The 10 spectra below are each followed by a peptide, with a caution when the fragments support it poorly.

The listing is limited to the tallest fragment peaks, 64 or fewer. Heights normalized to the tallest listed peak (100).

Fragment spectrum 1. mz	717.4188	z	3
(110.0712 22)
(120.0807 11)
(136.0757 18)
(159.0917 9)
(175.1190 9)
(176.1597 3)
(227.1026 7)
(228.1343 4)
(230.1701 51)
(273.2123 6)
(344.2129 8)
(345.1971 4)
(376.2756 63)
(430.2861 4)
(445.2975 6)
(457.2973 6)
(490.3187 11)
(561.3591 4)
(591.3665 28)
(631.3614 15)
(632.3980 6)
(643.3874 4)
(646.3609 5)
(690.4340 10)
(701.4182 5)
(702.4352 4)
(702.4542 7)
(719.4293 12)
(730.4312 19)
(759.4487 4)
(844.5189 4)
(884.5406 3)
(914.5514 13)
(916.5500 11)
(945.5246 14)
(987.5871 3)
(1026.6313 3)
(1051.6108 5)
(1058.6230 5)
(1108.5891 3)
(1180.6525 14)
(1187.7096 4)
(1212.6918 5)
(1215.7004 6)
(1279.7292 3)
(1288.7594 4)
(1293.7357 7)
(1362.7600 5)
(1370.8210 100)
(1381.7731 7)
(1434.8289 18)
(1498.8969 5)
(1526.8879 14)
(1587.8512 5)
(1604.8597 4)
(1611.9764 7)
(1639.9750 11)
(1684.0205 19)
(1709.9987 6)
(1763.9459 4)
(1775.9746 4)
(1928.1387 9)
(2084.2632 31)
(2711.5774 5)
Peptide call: (tmt)-NILGGTVFREAIIC(cam)K(tmt) picked at isotope +1, doubtful, 35%
Fragment annotation: 376.2756 (y1), 344.2129 (b1), 457.2973 (b2), 884.5406 (b7), 1187.7096 (b9), 945.5246 (y6-17), 120.0807 (F immonium), 230.1701 (tag ion)

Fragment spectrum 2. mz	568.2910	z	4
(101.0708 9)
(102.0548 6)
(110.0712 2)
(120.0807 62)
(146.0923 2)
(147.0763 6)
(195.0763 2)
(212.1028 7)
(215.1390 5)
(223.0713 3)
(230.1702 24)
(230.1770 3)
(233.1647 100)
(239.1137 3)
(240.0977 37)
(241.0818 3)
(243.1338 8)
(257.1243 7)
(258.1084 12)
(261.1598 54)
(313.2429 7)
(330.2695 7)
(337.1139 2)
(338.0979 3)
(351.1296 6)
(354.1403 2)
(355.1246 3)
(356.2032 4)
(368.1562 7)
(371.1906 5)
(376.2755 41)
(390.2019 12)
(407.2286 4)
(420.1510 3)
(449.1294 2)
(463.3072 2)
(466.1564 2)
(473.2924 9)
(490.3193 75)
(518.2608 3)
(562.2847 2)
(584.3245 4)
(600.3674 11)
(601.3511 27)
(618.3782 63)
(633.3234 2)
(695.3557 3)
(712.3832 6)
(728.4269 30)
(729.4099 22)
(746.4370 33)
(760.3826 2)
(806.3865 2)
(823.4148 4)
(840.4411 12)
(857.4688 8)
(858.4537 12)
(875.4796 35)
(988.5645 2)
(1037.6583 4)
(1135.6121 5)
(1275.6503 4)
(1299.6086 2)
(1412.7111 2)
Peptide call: unassigned

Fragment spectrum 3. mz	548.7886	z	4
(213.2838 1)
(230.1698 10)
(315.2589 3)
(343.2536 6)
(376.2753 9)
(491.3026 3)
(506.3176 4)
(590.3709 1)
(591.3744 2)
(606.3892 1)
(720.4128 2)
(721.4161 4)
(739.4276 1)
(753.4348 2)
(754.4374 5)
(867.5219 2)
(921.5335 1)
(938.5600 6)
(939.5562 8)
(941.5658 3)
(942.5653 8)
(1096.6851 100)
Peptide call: YDHLDPTEMEK(tmt)VEK(tmt), tentative, 60%; alternatively (tmt)-IESYSC(cam)K(tmt)MAGDDK(tmt) picked at isotope +1, doubtful, 10%
Fragment annotation (first sequence): 376.2753 (y1), 230.1698 (tag ion)

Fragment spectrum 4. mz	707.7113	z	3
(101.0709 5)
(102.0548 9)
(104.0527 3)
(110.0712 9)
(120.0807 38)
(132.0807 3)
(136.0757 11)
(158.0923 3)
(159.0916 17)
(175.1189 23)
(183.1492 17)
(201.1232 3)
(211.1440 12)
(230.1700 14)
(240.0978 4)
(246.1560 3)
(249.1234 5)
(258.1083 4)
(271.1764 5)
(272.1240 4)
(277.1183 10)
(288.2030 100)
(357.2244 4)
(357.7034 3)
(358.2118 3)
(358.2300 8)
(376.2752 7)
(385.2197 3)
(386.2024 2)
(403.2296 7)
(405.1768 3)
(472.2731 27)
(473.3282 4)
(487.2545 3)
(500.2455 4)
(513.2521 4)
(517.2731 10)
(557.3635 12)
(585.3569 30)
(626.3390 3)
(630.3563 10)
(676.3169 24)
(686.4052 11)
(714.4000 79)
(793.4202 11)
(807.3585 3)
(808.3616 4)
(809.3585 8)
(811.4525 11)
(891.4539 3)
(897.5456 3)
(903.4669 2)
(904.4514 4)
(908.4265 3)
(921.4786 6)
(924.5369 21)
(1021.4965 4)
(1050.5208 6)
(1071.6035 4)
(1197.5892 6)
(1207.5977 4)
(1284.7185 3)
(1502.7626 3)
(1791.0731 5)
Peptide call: (tmt)-QNLEPLFEQYINN(deam)LR, confident, 99%
Monoisotopic mass: 2120.1105 Da; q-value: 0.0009
Fragment annotation: 175.1189 (y1), 288.2030 (y2), 403.2296 (y3), 517.2731 (y4), 630.3563 (y5), 793.4202 (y6), 921.4786 (y7), 1050.5208 (y8), 1197.5892 (y9), 358.2300 (b1), 472.2731 (b2), 585.3569 (b3), 714.4000 (b4), 811.4525 (b5), 924.5369 (b6), 1071.6035 (b7), 158.0923 (y1-17), 271.1764 (y2-17), 385.2197 (y3-18), 386.2024 (y3-17), 500.2455 (y4-17), 904.4514 (y7-17), 557.3635 (a3), 686.4052 (a4), 183.1492 (int. PL-28), 211.1440 (int. PL), 240.0978 (int. EQ-18), 249.1234 (int. FE-28), 258.1083 (int. EQ), 277.1183 (int. FE), 358.2118 (int. PLF), 405.1768 (int. FEQ), 487.2545 (int. EPLF), 101.0709 (Q immonium), 102.0548 (E immonium), 120.0807 (F immonium), 136.0757 (Y immonium), 230.1700 (tag ion)

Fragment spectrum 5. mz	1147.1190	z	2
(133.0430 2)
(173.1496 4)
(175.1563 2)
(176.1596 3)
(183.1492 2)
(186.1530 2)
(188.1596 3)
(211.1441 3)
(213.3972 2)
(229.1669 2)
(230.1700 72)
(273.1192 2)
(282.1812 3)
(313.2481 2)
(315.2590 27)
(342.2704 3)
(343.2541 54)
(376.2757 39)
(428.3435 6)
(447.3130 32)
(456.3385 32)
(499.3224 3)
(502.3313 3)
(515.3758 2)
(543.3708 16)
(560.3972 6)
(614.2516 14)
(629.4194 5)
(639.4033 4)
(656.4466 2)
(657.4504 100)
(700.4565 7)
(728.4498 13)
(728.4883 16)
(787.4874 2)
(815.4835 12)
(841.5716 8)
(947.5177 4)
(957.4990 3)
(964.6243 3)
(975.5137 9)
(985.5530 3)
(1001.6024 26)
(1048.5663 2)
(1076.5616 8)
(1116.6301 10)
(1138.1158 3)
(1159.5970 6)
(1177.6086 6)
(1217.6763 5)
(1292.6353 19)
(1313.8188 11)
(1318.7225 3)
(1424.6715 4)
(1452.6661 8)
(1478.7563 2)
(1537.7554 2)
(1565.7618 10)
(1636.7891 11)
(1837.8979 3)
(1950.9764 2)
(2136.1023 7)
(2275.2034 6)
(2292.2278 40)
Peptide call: (tmt)-IISNASC(cam)TTN(deam)C(cam)LAPLAK(tmt), confident, 99%
Monoisotopic mass: 2292.2223 Da; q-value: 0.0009; Protein's organism: Homo sapiens
Fragment annotation: 376.2757 (y1), 447.3130 (y2), 560.3972 (y3), 657.4504 (y4), 728.4883 (y5), 841.5716 (y6), 1001.6024 (y7), 1116.6301 (y8), 1217.6763 (y9), 1318.7225 (y10), 1478.7563 (y11), 1837.8979 (y15), 1950.9764 (y16), 343.2541 (b1), 456.3385 (b2), 543.3708 (b3), 728.4498 (b5), 815.4835 (b6), 975.5137 (b7), 1076.5616 (b8), 1177.6086 (b9), 1292.6353 (b10), 1452.6661 (b11), 1565.7618 (b12), 1636.7891 (b13), 639.4033 (b4-18), 957.4990 (b7-18), 1159.5970 (b9-18), 315.2590 (a1), 428.3435 (a2), 515.3758 (a3), 700.4565 (a5), 787.4874 (a6), 947.5177 (a7), 1048.5663 (a8), 1424.6715 (a11), 1537.7554 (a12), 1138.1158 (precursor-18^2), 183.1492 (int. PL-28), 211.1441 (int. PL), 273.1192 (int. SNA), 282.1812 (int. LAP), 133.0430 (C(cam) immonium), 230.1700 (tag ion)

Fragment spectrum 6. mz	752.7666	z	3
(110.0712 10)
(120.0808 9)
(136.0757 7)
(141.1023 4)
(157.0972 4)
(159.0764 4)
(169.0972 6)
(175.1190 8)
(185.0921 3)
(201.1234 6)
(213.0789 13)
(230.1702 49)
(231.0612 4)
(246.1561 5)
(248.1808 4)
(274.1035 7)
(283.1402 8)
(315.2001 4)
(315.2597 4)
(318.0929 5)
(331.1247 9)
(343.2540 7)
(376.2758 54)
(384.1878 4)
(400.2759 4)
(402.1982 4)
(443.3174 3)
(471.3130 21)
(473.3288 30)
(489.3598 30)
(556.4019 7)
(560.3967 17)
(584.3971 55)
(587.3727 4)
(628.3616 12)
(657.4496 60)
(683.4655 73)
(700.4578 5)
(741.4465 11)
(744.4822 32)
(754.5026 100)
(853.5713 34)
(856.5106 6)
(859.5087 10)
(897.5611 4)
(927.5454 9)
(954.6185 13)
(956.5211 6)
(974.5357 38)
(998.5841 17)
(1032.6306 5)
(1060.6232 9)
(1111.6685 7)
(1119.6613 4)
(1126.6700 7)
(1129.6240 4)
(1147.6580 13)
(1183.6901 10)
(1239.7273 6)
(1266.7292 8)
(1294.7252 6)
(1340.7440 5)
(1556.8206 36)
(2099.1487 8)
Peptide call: (tmt)-LGAIVAVTGDGVN(deam)DSPALK(tmt), fairly confident, 90%
Monoisotopic mass: 2255.2779 Da; Protein's organism: Homo sapiens
Fragment annotation: 376.2758 (y1), 489.3598 (y2), 560.3967 (y3), 657.4496 (y4), 744.4822 (y5), 859.5087 (y6), 974.5357 (y7), 343.2540 (b1), 400.2759 (b2), 471.3130 (b3), 584.3971 (b4), 683.4655 (b5), 754.5026 (b6), 853.5713 (b7), 954.6185 (b8), 1126.6700 (b10), 1183.6901 (b11), 956.5211 (y7-18), 315.2597 (a1), 443.3174 (a3), 556.4019 (a4), 141.1023 (int. PA-28), 157.0972 (int. GV), 159.0764 (int. TG), 169.0972 (int. PA), 185.0921 (int. SP), 201.1234 (int. VT), 231.0612 (int. N(deam)D), 274.1035 (int. TGD), 318.0929 (int. N(deam)DS), 331.1247 (int. TGDG), 230.1702 (tag ion)

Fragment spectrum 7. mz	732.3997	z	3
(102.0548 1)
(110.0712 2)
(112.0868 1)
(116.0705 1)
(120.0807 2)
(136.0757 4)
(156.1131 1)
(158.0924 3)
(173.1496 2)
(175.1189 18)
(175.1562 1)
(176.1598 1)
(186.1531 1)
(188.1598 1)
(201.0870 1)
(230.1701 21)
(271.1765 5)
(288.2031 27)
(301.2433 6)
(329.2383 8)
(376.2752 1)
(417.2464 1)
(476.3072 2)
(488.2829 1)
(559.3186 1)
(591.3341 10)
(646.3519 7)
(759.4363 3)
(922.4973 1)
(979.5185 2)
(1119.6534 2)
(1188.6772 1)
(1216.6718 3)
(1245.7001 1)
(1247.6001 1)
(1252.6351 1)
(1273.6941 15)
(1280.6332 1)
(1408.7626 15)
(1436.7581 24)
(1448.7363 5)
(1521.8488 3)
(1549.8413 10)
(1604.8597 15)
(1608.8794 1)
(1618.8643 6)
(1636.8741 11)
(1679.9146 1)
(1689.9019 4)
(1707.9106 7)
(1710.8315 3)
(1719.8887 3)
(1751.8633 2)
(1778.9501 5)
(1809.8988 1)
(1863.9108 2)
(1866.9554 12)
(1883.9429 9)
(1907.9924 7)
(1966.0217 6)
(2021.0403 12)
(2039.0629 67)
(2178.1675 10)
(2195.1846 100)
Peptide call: (tmt)-VFDK(tmt)D(-h2o)GNGYISAAELR, fairly confident, 85%
Monoisotopic mass: 2194.1788 Da; Protein's organism: Homo sapiens
Fragment annotation: 175.1189 (y1), 288.2031 (y2), 417.2464 (y3), 488.2829 (y4), 559.3186 (y5), 646.3519 (y6), 759.4363 (y7), 922.4973 (y8), 979.5185 (y9), 1247.6001 (y12), 1604.8597 (y13), 1719.8887 (y14), 1866.9554 (y15), 329.2383 (b1), 476.3072 (b2), 591.3341 (b3), 1216.6718 (b7), 1273.6941 (b8), 1436.7581 (b9), 1549.8413 (b10), 1636.8741 (b11), 1707.9106 (b12), 1778.9501 (b13), 1907.9924 (b14), 158.0924 (y1-17), 271.1765 (y2-17), 1618.8643 (b11-18), 1689.9019 (b12-18), 301.2433 (a1), 1188.6772 (a7), 1245.7001 (a8), 1408.7626 (a9), 1521.8488 (a10), 1608.8794 (a11), 1679.9146 (a12), 2195.1846 (precursor), 201.0870 (int. AE), 102.0548 (E immonium), 112.0868 (R-17 immonium), 120.0807 (F immonium), 136.0757 (Y immonium), 230.1701 (tag ion)

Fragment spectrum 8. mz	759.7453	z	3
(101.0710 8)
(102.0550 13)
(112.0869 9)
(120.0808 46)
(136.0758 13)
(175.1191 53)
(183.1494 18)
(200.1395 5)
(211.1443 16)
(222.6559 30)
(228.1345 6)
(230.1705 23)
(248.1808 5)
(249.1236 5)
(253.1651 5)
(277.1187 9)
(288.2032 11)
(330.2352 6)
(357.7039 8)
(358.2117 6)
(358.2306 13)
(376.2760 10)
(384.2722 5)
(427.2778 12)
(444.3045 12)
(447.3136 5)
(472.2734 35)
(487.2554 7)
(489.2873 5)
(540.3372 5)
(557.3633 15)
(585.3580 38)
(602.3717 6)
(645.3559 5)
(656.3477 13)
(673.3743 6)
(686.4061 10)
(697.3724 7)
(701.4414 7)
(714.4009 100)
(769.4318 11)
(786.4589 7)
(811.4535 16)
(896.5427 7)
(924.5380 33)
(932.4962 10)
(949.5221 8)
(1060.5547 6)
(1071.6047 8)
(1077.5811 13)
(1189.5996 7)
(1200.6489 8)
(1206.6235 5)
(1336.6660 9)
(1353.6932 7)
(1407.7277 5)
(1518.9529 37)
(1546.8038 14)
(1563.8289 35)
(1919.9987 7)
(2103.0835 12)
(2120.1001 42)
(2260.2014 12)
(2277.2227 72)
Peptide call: (tmt)-QNLEPLFEQYINN(deam)LRR, fairly confident, 95%; alternatively (tmt)-QNLEPLFEQYIN(deam)NLRR, doubtful, 5%
Monoisotopic mass: 2276.2116 Da; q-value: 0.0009
Fragment annotation (first sequence): 175.1191 (y1), 444.3045 (y3), 222.6559 (y3^2), 673.3743 (y5), 786.4589 (y6), 949.5221 (y7), 1077.5811 (y8), 1206.6235 (y9), 1353.6932 (y10), 1563.8289 (y12), 1919.9987 (y15), 358.2306 (b1), 472.2734 (b2), 585.3580 (b3), 714.4009 (b4), 811.4535 (b5), 924.5380 (b6), 1071.6047 (b7), 1200.6489 (b8), 427.2778 (y3-17), 656.3477 (y5-17), 769.4318 (y6-17), 932.4962 (y7-17), 1060.5547 (y8-17), 1189.5996 (y9-17), 1336.6660 (y10-17), 1546.8038 (y12-17), 697.3724 (b4-17), 330.2352 (a1), 557.3633 (a3), 686.4061 (a4), 896.5427 (a6), 2277.2227 (precursor), 183.1494 (int. PL-28), 200.1395 (int. NL-28), 211.1443 (int. PL), 228.1345 (int. NL), 249.1236 (int. FE-28), 277.1187 (int. FE), 358.2117 (int. PLF), 487.2554 (int. EPLF), 101.0710 (Q immonium), 102.0550 (E immonium), 112.0869 (R-17 immonium), 120.0808 (F immonium), 136.0758 (Y immonium), 230.1705 (tag ion)

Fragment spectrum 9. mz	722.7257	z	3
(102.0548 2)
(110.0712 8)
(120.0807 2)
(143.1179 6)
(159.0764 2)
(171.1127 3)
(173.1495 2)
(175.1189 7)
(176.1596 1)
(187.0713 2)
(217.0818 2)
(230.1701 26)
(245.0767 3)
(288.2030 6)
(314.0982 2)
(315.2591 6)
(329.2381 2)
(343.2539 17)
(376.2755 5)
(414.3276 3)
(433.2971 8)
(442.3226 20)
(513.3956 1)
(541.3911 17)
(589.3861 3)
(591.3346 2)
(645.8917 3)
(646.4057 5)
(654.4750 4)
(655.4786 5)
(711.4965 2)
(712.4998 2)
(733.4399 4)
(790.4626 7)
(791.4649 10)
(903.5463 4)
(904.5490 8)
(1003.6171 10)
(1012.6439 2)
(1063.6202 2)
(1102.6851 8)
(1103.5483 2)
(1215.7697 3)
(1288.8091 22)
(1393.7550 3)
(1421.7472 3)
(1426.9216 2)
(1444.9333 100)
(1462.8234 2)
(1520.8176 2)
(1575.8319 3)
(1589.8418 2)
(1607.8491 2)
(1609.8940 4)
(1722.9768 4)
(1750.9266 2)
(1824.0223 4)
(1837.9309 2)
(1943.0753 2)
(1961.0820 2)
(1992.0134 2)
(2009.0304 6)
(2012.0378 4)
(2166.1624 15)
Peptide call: (tmt)-VFDK(tmt)DGN(-nh3)GFVSAAELR, doubtful, 35%
Fragment annotation: 175.1189 (y1), 288.2030 (y2), 1103.5483 (y11), 1575.8319 (y13), 1837.9309 (y15), 329.2381 (b1), 591.3346 (b3), 1063.6202 (b5), 1421.7472 (b9), 1520.8176 (b10), 1607.8491 (b11), 1589.8418 (b11-18), 1393.7550 (a9), 2166.1624 (precursor), 102.0548 (E immonium), 120.0807 (F immonium), 230.1701 (tag ion)

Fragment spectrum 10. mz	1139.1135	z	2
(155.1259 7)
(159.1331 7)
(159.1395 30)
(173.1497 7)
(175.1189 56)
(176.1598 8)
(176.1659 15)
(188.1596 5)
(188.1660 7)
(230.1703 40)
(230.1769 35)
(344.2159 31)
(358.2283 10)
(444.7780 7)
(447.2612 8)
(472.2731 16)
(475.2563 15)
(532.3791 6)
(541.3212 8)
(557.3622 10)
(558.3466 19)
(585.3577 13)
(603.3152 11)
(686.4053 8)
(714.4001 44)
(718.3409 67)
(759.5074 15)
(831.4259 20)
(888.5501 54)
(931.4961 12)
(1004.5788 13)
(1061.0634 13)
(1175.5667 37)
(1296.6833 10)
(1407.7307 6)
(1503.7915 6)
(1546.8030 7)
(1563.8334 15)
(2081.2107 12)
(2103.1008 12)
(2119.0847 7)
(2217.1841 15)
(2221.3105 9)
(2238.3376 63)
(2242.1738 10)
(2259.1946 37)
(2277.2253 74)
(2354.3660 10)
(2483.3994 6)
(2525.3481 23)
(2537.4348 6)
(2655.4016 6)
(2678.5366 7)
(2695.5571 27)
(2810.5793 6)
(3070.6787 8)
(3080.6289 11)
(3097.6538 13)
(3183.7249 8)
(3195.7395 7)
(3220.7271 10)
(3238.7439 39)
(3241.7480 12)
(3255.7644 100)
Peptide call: (tmt)-QNLEPLFEQ(deam)YINNLRR, tentative, 60%
Fragment annotation: 175.1189 (y1), 558.3466 (y4), 1563.8334 (y12), 358.2283 (b1), 472.2731 (b2), 585.3577 (b3), 714.4001 (b4), 2103.1008 (b15), 541.3212 (y4-17), 1546.8030 (y12-17), 557.3622 (a3), 686.4053 (a4), 2277.2253 (precursor), 230.1703 (tag ion)

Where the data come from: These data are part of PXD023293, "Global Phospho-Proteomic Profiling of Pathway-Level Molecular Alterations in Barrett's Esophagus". Sample organism: Homo sapiens. Biopsies lysed in 8 M urea, homogenized, reduced/alkylated, trypsin digested, TMT-11plex labelled and pooled; offline reverse-phase fractionation (discovery cohort); TiO2 phosphopeptide enrichment; Easy nLC 1200 nanoflow LC on Q Exactive HF-X, HCD; MaxQuant search. The peptides come from proteins digested with trypsin. These spectra were measured on Q Exactive HF-X. The peak lists were processed by MaxQuant, which moves fragments of known charge to their 1+ m/z.